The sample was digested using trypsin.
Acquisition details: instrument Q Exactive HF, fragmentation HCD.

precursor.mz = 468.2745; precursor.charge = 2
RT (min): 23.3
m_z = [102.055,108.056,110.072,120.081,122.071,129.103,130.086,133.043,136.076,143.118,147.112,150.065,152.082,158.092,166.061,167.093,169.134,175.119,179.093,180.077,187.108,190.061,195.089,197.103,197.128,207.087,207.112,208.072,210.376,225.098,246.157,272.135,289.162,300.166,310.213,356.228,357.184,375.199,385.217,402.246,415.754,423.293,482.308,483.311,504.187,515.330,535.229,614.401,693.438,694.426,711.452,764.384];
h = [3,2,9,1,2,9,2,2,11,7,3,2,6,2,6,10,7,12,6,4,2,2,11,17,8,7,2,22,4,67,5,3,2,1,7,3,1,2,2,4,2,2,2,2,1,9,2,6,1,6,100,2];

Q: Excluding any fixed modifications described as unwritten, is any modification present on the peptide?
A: Negative.

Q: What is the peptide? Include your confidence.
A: SHPVLLNR
How sure: near certain, 99%

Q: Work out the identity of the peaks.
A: 175.119 y1 +R; 289.162 y2 +N; 402.246 y3 +L; 515.330 y4 +L; 614.401 y5 +V; 711.452 y6 +P; 356.228 y6++; 225.098 b2 +SH; 158.092 y1-NH3; 272.135 y2-NH3; 385.217 y3-NH3; 694.426 y6-NH3; 207.087 b2-H2O; 197.103 a2; 169.134 internal PV-CO; 197.128 internal PV; 310.213 internal PVL; 423.293 internal PVLL; 110.072 immonium H

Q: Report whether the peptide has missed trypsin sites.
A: None were missed.

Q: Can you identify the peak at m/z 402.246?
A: m/z 402.246 corresponds to y3, i.e. the last 3 residues (LNR), charge 1+.

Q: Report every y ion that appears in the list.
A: y1, y2, y3, y4, y5 and y6.

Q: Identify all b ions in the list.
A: b2.